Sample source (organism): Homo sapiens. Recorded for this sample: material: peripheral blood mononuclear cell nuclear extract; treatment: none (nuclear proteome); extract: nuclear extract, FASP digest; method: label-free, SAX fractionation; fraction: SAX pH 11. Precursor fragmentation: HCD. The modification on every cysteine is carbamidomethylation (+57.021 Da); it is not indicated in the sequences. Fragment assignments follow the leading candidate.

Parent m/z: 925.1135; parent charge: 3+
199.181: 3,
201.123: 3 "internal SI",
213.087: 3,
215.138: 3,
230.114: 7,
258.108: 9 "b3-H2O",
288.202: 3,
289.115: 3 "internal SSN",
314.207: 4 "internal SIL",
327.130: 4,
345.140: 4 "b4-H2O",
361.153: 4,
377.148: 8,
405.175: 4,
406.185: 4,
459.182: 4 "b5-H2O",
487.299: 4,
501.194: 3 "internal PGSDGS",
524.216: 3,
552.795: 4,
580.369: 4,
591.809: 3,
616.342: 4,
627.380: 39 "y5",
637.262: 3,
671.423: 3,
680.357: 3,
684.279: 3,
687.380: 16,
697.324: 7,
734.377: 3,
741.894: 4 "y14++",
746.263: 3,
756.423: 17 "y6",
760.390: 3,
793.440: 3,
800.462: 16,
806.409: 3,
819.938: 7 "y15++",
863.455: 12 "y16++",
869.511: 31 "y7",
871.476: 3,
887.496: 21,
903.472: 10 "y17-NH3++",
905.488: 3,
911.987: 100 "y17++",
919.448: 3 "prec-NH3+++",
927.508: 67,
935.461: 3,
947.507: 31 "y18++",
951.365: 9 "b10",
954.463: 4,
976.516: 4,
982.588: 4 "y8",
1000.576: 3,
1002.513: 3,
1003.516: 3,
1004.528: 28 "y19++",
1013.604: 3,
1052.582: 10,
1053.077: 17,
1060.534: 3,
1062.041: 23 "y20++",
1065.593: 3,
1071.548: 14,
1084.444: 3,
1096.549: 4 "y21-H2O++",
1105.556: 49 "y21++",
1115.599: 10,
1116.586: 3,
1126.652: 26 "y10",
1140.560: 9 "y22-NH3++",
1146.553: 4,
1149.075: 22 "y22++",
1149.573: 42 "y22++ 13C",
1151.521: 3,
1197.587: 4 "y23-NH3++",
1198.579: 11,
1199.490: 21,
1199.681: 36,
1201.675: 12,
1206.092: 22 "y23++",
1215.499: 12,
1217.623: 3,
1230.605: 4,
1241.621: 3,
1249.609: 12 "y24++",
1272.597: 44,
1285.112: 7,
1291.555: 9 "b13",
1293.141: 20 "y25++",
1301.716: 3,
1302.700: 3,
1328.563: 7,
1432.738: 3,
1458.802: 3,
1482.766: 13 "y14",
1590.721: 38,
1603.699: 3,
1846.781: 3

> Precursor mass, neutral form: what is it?
Applying (m/z − 1.00728) × 3 yields 2772.319 Da.

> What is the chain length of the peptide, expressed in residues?
27 residues.

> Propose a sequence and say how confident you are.
- STSSNSSDNAPSRPGSDGSILEPLLER, probability 99%